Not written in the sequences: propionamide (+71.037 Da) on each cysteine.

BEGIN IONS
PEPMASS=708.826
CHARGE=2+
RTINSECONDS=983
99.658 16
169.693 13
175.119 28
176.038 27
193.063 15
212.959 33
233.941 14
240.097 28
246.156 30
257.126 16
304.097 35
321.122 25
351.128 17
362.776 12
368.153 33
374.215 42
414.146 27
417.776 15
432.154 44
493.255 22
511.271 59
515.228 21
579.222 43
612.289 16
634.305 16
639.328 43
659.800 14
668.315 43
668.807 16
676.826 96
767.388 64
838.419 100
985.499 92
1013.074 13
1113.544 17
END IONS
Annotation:
* 175.119 = y1
* 176.038 = b1
* 240.097 = b2-CH4SO
* 246.156 = y2
* 257.126 = int. QQ
* 304.097 = b2
* 368.153 = b3-CH4SO
* 374.215 = y3
* 414.146 = b3-H2O
* 432.154 = b3
* 493.255 = y8^2
* 511.271 = y4
* 515.228 = b4-CH4SO
* 579.222 = b4
* 639.328 = y5
* 676.826 = prec-CH4SO^2
* 767.388 = y6
* 838.419 = y7
* 985.499 = y8
* 1113.544 = y9
Top candidate: [+27.9949]-M[+15.9949]QQFAQQHQAR
Reliability: highly likely, 90%
Chemical formula: C58H89N21O19S
Explained intensity: 76%
Backbone bonds with an ion: 10 of 10
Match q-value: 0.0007
Protein: NADH dehydrogenase [ubiquinone] flavoprotein 1, mitochondrial (NDUFV1, P25708)
Protein positions: 450-460
Species: Bos taurus
Residues the ladder does not order: none

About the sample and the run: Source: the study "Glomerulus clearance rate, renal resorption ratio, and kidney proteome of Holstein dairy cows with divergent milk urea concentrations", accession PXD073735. Organism: Bos taurus. Sample details: strain: German Holstein; material: kidney cortex and medulla; medium: total mixed ration, 15% crude protein. The protease here was trypsin. The measurements were made on Q Exactive HF.